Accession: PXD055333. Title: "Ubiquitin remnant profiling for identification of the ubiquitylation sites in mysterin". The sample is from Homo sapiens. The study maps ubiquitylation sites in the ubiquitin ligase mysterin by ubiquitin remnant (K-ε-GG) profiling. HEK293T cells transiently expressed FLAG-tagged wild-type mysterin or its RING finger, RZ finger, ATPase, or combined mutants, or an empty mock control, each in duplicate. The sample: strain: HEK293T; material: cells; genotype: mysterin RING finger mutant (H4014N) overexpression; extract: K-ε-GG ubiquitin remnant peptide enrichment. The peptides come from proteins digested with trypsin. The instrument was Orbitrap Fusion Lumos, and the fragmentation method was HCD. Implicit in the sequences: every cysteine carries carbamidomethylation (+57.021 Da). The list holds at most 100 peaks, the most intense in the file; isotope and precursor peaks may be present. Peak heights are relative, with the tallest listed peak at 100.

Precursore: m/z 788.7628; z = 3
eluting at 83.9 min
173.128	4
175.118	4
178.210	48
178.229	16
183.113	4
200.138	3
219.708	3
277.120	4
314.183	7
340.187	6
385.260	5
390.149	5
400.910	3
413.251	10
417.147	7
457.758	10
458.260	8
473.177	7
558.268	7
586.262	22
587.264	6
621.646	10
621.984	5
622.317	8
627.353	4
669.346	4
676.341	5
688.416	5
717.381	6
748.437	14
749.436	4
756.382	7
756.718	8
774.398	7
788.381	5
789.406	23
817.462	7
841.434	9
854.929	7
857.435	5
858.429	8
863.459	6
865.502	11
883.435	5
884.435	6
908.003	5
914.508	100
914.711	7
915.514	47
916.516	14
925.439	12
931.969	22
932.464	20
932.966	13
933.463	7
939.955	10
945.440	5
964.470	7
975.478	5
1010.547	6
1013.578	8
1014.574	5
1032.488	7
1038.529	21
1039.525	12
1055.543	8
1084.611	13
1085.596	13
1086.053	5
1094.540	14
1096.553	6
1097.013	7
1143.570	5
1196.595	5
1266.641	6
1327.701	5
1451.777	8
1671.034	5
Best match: YDGHLPIEIK[GG]AVPEGFVIPR
Confidence in the match: very strong
Runners-up: none
PTMs: a diglycine remnant of ubiquitin on K10 | Elemental formula: C110H170N28O30 | Calculated monoisotopic mass: 2363.2638 Da | Share of listed intensity explained: 51% | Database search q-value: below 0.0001 | Protein: Nicotinamide phosphoribosyltransferase (NAMPT, P43490) | Location: 108-127 | Organism: Homo sapiens | Observed mass: 2363.267 Da | Stretches of unproven order: Y1-H4, P6-E8, G15-V17, I18-P19
Fragment assignments: 175.118 -> y1, 385.260 -> y3, 688.416 -> y6, 817.462 -> y7, 914.508 -> y8, 457.758 -> y8++, 1013.578 -> y9, 1084.611 -> y10, 473.177 -> b4, 586.262 -> b5, 925.439 -> b8, 1038.529 -> b9, 717.381 -> b12-NH3++, 858.429 -> b15-H2O++, 931.969 -> b16-H2O++, 558.268 -> a5, 314.183 -> int. K[GG]A, 340.187 -> int. PIE, 413.251 -> int. K[GG]AV, 458.260 -> y8++ 13C, 587.264 -> b5 13C, 915.514 -> y8 13C, 916.516 -> y8 13C2, 932.464 -> b16-H2O++ 13C, 932.966 -> b16-H2O++ 13C2, 933.463 -> b16-H2O++ 13C3, 1014.574 -> y9 13C, 1039.525 -> b9 13C